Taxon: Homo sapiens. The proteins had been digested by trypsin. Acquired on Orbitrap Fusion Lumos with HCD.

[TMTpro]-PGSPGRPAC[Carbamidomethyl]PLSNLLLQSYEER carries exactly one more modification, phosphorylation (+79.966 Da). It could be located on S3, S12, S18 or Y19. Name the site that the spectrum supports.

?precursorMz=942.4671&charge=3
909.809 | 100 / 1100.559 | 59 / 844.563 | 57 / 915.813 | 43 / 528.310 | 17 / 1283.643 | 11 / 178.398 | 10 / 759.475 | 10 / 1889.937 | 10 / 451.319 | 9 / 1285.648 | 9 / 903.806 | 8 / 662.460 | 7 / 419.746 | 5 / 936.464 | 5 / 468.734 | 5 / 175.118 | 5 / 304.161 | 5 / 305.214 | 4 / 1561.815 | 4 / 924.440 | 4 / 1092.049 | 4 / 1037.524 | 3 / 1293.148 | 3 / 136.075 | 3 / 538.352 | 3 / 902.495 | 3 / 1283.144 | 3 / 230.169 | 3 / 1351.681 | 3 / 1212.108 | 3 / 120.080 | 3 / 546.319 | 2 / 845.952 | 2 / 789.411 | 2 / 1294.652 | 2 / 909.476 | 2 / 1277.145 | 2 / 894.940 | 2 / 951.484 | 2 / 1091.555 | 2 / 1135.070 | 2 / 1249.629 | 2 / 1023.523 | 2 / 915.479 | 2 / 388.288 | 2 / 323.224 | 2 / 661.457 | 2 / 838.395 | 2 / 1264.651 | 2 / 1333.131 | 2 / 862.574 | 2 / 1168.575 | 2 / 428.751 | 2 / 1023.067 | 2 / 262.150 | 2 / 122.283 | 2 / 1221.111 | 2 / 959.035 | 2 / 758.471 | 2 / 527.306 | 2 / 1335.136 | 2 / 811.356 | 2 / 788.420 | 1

A fit to b6++ at 468.734, y19++ at 1100.559 and y16 at 1889.937 is obtained with S3 and not with S12. Modification at S3 explains b6++ at 468.734, y19++ at 1100.559 and y16 at 1889.937; modification at S18 does not. Modification at S3 explains b6++ at 468.734, y19++ at 1100.559 and y16 at 1889.937; modification at Y19 does not. The modified site is S3, giving [TMTpro]-PGS[Phospho]PGRPAC[Carbamidomethyl]PLSNLLLQSYEER.

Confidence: almost certain, 99%
Fragment ions:
136.08 → immonium Y
175.12 → y1
304.16 → y2
305.21 → intact tag
419.75 → b6-H3PO4++
468.73 → b6++
528.31 → b3-H3PO4
789.41 → b13-H3PO4++
811.36 → y6
838.40 → b13++
845.95 → b14-H3PO4++
894.94 → b14++
902.50 → b15-H3PO4++
909.81 → precursor-H3PO4+++
924.44 → y7
936.46 → b6
951.48 → b15++
959.04 → b16-H3PO4++
1023.07 → b17-H3PO4++
1023.52 → y17++
1037.52 → y8
1091.56 → y19-H2O++
1092.05 → y19-NH3++
1100.56 → y19++
1135.07 → y20-H3PO4++
1264.65 → y10
1277.15 → b21-H3PO4++
1351.68 → y11
1561.82 → y13
1889.94 → y16